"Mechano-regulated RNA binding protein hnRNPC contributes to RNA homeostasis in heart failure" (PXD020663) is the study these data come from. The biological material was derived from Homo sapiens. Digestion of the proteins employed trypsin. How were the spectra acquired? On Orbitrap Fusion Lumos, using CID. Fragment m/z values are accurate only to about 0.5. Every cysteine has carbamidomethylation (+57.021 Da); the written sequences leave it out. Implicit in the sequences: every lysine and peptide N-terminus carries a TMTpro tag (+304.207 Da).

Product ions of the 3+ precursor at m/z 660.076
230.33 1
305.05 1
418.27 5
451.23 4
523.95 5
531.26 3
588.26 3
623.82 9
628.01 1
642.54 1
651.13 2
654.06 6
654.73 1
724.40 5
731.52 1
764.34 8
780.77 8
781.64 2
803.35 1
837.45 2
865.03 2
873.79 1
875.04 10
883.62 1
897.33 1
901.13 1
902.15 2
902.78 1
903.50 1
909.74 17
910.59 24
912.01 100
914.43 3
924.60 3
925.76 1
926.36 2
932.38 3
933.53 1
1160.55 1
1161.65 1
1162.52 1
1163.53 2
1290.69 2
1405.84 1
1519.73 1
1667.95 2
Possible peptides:
1. IISNAEYKK, secure
Modified residues: only the fixed ones
Theoretical neutral mass: 1977.2080 Da
Explained intensity: 24%
Bond coverage: 6 of 8
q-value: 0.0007
Order not fixed by the main ion series: S3-N4, Y7-K8
Ions assigned: 451.23 is y1 | 523.95 is y3^2 | 588.26 is y4^2 | 623.82 is y5^2 | 724.40 is y7^2 | 780.77 is y8^2 | 418.27 is b1 | 531.26 is b2 | 932.38 is b6 | 764.34 is b8^2 | 914.43 is b6-H2O | 654.06 is precursor-H2O^3 | 933.53 is b6+i